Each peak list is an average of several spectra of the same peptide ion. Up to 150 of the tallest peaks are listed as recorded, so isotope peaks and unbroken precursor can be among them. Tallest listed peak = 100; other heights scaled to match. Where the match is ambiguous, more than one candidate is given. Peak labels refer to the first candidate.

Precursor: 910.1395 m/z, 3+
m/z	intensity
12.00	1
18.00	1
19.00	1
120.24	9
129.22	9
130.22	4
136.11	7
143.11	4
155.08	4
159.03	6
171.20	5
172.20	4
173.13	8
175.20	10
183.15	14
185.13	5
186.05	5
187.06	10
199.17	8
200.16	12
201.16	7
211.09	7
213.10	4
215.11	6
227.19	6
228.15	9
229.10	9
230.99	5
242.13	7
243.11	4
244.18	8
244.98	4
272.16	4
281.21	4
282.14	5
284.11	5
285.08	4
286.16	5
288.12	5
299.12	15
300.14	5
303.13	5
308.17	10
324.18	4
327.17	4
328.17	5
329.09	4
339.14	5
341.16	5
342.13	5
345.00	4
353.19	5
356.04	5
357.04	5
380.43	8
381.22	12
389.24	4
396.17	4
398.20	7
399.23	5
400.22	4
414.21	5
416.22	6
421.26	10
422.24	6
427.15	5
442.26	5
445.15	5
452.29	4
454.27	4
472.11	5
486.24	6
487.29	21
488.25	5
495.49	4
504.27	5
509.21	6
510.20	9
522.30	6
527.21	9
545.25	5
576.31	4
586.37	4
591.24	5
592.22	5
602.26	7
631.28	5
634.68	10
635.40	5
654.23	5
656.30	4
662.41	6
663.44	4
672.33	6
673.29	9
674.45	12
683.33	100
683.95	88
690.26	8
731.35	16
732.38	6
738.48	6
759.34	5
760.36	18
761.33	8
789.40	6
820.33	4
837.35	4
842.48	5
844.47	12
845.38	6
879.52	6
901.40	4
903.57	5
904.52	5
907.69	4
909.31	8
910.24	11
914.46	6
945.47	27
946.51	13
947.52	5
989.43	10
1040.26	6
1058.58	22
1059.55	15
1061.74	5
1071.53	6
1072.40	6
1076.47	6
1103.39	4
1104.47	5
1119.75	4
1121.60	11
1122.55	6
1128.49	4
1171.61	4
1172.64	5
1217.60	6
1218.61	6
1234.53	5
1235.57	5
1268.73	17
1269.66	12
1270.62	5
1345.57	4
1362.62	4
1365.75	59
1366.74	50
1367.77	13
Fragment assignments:
136.11  immonium Y
175.20  y1+
183.15  b2-NH3+
200.16  b2+
282.14  b3-NH3+
286.16  y2-NH3+
299.12  b3+
303.13  y2+
381.22  b4-NH3+
416.22  y3+
487.29  y4+
488.25  y4+ 13C
510.20  b5-NH3+
527.21  b5+
602.26  y5+
672.33  b6-H2O+
673.29  b6-NH3+ or b12-H2O++
674.45  y12-H2O++
683.33  y12++
690.26  b6+
731.35  y6+
732.38  y6+ 13C
759.34  b7-H2O+
760.36  b7-NH3+
761.33  b7-NH3+ 13C
844.47  y7+
845.38  y7+ 13C
945.47  y8+
946.51  y8+ 13C
989.43  b9-H2O+
1058.58  y9+
1059.55  y9+ 13C
1104.47  b10-H2O+
1121.60  b20++
1171.61  y10+
1217.60  b11-H2O+
1235.57  b11+
1268.73  y11+
1269.66  y11+ 13C
1365.75  y12+
1366.74  y12+ 13C
Top hit: QAVVEYSTEN(deam)LQPPILTIEDAIQR
Conf.: 95%
Lower-ranked matches: -
From protein: Indole-3-acetaldehyde oxidase (AO1, O23887) | Position in protein: 699-722 | Residues the ladder does not order: Q1-A2, V4-E5, S7-L11

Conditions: The sample was obtained from Zea mays. MS/MS fragmentation: HCD. Fragment tolerance: 0.5 m/z.